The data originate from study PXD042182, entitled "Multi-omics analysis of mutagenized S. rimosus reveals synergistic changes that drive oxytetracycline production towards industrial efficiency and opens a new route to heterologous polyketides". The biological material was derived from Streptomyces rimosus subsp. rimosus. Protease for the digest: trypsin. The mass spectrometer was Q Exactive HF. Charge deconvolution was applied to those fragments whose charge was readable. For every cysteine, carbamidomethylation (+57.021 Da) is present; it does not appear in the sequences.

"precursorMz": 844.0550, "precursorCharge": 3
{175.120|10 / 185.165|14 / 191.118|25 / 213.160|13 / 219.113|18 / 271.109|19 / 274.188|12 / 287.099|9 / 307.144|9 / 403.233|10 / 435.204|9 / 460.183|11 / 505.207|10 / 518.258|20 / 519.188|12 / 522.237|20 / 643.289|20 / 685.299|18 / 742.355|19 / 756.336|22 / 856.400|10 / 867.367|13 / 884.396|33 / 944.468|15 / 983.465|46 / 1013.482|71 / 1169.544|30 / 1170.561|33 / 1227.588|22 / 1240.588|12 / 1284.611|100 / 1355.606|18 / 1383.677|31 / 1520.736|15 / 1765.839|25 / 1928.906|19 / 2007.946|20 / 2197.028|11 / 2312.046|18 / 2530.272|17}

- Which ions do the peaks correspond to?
  1284.611 is y12, 1013.482 is y19++, 1170.561 is y10, 1383.677 is y13, 1765.839 is y17, 191.118 is a2, 1227.588 is y11, 2007.946 is y19-H2O, 643.289 is b13-H2O++, 518.258 is y4, 1928.906 is y18, 2312.046 is y22, 219.113 is b2, 1520.736 is y14, 944.468 is y8, 274.188 is y2, 2197.028 is y21, 403.233 is y3, 175.120 is y1, 505.207 is b5, 287.099 is int DGN

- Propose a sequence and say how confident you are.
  {"FADGNPYGTSHVGGPETPLDDEVR": "99%"}

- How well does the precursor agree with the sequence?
  Calc. m/z 844.0542, error +0.9 ppm.

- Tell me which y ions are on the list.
  y1, y2, y3, y4, y8, y10, y11, y12, y13, y14, y17, y18, y19, y21 and y22.

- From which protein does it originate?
  NAD(P)H dehydrogenase (Quinone) (SRIMR7_17385, A0ABY3Z0U8), residues 172 to 195.

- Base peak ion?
  The annotation at m/z 1284.611 is y12, which stands for the last 12 residues (GGPETPLDDEVR), charge 1+.